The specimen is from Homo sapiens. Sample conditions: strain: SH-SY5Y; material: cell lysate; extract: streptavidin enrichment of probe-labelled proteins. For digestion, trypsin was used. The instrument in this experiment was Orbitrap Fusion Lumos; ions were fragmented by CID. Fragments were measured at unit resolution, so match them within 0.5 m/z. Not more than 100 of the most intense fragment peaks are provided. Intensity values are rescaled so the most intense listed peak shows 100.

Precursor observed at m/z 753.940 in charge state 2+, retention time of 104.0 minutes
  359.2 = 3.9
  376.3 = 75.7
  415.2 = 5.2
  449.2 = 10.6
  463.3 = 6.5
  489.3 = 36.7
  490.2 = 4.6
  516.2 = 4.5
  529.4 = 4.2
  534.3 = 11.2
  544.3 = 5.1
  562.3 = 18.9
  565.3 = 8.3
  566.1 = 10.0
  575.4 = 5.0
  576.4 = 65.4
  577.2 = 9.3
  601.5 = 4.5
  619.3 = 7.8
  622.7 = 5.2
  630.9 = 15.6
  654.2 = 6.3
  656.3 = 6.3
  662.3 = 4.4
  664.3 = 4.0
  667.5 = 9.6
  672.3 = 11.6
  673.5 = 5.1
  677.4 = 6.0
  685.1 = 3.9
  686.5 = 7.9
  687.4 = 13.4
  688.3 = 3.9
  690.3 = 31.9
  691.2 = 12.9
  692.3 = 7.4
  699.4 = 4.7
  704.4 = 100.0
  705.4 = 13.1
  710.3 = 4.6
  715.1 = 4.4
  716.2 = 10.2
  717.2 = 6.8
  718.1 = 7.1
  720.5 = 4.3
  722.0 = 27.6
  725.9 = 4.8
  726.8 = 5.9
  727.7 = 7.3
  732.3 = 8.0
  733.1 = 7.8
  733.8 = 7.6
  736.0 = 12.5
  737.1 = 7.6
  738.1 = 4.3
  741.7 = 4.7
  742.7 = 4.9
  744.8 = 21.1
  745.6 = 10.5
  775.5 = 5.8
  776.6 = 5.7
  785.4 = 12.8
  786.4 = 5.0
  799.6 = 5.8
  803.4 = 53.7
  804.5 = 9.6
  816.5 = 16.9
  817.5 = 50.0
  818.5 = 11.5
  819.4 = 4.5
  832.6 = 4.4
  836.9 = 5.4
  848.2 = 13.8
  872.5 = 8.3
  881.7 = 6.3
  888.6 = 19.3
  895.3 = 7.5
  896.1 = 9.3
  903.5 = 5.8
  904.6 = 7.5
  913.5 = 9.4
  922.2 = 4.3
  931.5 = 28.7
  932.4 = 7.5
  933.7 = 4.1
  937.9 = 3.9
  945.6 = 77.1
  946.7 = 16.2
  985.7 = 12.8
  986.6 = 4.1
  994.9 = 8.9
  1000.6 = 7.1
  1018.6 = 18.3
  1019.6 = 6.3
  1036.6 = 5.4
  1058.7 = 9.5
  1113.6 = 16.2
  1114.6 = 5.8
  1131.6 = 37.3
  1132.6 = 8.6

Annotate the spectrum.
y1 at 376.3, y2 at 489.3, y3 at 576.4, y4 at 704.4, y5 at 817.5, y6 at 888.6, y7 at 945.6, y8 at 1058.7, y10^2 at 630.9, b4 at 449.2, b5 at 562.3, b6 at 619.3, b7 at 690.3, b8 at 803.4, b9 at 931.5, b10 at 1018.6, b11 at 1131.6, y1-17 at 359.2, y4-18 at 686.5, y4-17 at 687.4, b5-18 at 544.3, b7-18 at 672.3, b8-18 at 785.4, b9-18 at 913.5, b11-18 at 1113.6, a5 at 534.3, a7 at 662.3, precursor-18^2 at 744.8, y2 isotope at 490.2, y3 isotope at 577.2, y4-17 isotope at 688.3, b7 isotope at 691.2, y4 isotope at 705.4, b8-18 isotope at 786.4, b8 isotope at 804.5, y5 isotope at 818.5, b9 isotope at 932.4, y7 isotope at 946.7, b10 isotope at 1019.6, b11 isotope at 1132.6

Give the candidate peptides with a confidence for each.
1. VFSDIGAIQSLK[TMT6plex], 0.99

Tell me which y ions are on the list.
y1, y2, y3, y4, y5, y6, y7, y8 and y10.

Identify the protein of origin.
NAD(+) hydrolase SARM1 (SARM1, Q6SZW1), residues 364 to 375.

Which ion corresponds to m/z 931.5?
The peak at m/z 931.5 is assigned to b9, which represents the first 9 residues (VFSDIGAIQ), charge 1+.